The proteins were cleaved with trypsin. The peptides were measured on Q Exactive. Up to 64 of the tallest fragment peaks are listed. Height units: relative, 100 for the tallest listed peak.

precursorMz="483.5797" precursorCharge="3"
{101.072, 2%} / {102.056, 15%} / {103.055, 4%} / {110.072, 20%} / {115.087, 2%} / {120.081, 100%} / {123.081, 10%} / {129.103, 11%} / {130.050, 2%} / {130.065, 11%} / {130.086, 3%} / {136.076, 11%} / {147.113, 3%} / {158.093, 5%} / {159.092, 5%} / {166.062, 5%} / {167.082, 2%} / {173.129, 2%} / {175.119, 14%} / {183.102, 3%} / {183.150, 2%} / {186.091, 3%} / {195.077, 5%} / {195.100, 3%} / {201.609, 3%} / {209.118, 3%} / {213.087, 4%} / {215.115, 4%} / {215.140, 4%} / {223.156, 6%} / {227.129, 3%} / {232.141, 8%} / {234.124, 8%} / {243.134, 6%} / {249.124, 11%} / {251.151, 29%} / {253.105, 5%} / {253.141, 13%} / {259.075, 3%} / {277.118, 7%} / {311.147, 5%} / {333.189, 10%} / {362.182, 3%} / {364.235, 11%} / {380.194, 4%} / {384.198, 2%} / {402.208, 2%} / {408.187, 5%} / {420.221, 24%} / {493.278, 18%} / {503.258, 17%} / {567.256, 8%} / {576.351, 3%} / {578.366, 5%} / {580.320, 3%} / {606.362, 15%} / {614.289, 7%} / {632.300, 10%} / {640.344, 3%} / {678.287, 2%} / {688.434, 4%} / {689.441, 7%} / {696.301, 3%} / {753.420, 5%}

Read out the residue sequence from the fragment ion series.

With m/z 483.5797 and charge 3+, the precursor has a neutral mass of 1447.717 Da.

y ions in order from the C-terminus, measured from water plus a proton (19.018):
y1 175.119: +156.101 = R
y2 232.141: +57.022 = G
y3 333.189: +101.048 = T
y4 420.221: +87.032 = S
y5 567.256: +147.035 = M(+15.99)
y6 696.301: +129.045 = E
Delta (MH+ - last y): 752.42 = residues not identified by this step

b series, reading in from the N-terminus, initial value a proton (1.007):
b2 251.151: +250.144 = a mass that would fit H + L/I
b3 364.235: +113.084 = L/I
b4 493.278: +129.043 = E
b5 606.362: +113.084 = L/I

b 606.362 plus y 696.301 differs from the neutral mass plus two protons by 147.07 = F

Result: [250.144]LELFEM[Oxidation]STGR, incomplete where a mass is shown. L is written for L/I.

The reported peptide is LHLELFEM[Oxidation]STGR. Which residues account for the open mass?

LH weighs 250.143, for the gap of 250.144.
Calculated mass 1447.713 Da; observed 1447.717 Da.

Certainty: almost certain, 99%
Annotated peaks: 175.119 y(1), 232.141 y(2), 333.189 y(3), 420.221 y(4), 567.256 y(5), 696.301 y(6), 251.151 b(2), 364.235 b(3), 493.278 b(4), 606.362 b(5), 158.093 y(1)-NH3, 215.115 y(2)-NH3, 402.208 y(4)-H2O, 201.609 y(4)-H2O(2+), 503.258 y(5)-CH4SO, 632.300 y(6)-CH4SO, 678.287 y(6)-H2O, 223.156 a(2), 578.366 a(5), 215.140 internal LE-CO, 243.134 internal LE, 249.124 internal FE-CO, 277.118 internal FE, 362.182 internal HLE-H2O, 380.194 internal HLE, 102.056 Imm-E, 110.072 Imm-H, 120.081 Imm-F